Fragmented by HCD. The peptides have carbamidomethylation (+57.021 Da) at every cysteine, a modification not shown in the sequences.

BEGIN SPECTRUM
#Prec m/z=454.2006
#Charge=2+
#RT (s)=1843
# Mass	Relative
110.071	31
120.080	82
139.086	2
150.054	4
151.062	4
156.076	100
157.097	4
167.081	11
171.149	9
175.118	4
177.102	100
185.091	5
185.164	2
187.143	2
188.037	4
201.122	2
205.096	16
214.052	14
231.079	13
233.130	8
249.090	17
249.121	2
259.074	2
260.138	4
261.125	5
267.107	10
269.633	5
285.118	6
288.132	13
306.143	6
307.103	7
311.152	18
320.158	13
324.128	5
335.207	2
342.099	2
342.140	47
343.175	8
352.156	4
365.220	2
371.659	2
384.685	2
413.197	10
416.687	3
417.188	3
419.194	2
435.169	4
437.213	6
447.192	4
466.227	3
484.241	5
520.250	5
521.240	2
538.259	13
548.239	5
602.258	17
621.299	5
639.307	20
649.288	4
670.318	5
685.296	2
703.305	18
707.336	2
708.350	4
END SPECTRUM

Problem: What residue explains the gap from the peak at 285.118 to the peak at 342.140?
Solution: Delta = 57.022; match: glycine (G) (residue mass 57.021).

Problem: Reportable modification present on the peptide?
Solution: Yes; oxidation on M4.

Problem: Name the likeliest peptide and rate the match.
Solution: GFTM[Oxidation]IGEH
Estimated confidence: almost certain

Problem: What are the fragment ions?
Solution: 156.076 y1; 285.118 y2; 342.140 y3; 602.258 y5; 703.305 y6; 352.156 y6 2+; 205.096 b2; 306.143 b3; 267.107 y2-H2O; 324.128 y3-H2O; 437.213 y4-H2O; 538.259 y5-CH4SO; 639.307 y6-CH4SO; 685.296 y6-H2O; 320.158 y6-CH4SO 2+; 416.687 y7-H2O 2+; 288.132 b3-H2O; 435.169 b4-H2O; 177.102 a2; 231.079 int TM[Oxidation]-H2O; 233.130 int M[Oxidation]I-CO; 249.090 int TM[Oxidation]; 249.121 int FT; 261.125 int M[Oxidation]I; 419.194 int TM[Oxidation]IG; 447.192 int M[Oxidation]IGE; 110.071 Imm-H; 120.080 Imm-F; 417.188 y7-H2O 2+ isotope

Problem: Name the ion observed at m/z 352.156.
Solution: At m/z 352.156 the ion is y6 2+, which denotes the last 6 residues (TMIGEH), charge 2+.

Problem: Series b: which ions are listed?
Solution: b2 and b3.

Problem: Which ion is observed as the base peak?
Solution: The signal at m/z 177.102 corresponds to a2, namely the first 2 residues (GF), charge 1+, minus CO.

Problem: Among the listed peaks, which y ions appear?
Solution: y1, y2, y3, y5 and y6.